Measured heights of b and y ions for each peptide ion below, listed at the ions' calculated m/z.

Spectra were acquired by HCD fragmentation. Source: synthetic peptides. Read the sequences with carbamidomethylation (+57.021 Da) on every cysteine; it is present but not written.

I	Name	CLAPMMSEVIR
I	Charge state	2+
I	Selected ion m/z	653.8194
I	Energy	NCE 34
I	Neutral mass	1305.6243
#mz;intensity;label
175.119;0.08;y1
274.122;0.36;b2
288.203;0.01;y2
345.159;0.37;b3
387.271;0.03;y3
481.744;0.10;y8++
603.346;0.05;y5
734.387;0.15;y6
791.325;0.04;b7
865.427;0.14;y7
962.480;1.00;y8
1033.517;0.43;y9

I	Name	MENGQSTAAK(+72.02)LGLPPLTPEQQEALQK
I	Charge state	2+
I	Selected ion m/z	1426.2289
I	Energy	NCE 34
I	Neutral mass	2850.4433
#mz;intensity;label
459.293;0.07;y4
1070.548;0.46;y9
1090.483;0.07;b10
1381.732;0.10;y12
1478.785;1.00;y13

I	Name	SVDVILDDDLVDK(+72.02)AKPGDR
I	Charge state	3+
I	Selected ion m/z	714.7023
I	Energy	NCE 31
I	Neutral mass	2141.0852
#mz;intensity;label
175.119;0.34;y1
187.108;0.96;b2
290.146;0.01;y2
302.135;1.00;b3
322.180;0.01;y6++
347.167;0.05;y3
401.203;0.43;b4
422.238;0.02;y7++
444.220;0.88;y4
479.751;0.01;y8++
514.287;0.14;b5
529.285;0.10;y9++
572.315;0.16;y5
585.828;0.03;y10++
627.371;0.01;b6
643.341;0.27;y11++
643.352;0.27;y6
700.854;0.18;y12++
750.377;0.01;b13++
758.368;0.39;y13++
785.896;0.01;b14++
814.910;0.54;y14++
843.468;0.29;y7
849.943;0.01;b15++
871.452;0.38;y15++
898.470;0.01;b16++
920.986;0.07;y16++
958.495;0.29;y8
978.500;0.15;y17++
1057.564;0.19;y9
1170.648;0.08;y10
1184.604;0.01;b11
1285.675;0.04;y11
1400.702;0.01;y12
1515.729;0.06;y13

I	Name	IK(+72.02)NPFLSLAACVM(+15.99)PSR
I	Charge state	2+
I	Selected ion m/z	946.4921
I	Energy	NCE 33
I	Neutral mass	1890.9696
#mz;intensity;label
175.119;0.23;y1
314.207;1.00;b2
359.204;0.37;y3
428.250;0.66;b3
506.239;0.09;y4
605.308;0.10;y5
672.372;0.09;b5
785.456;0.06;b6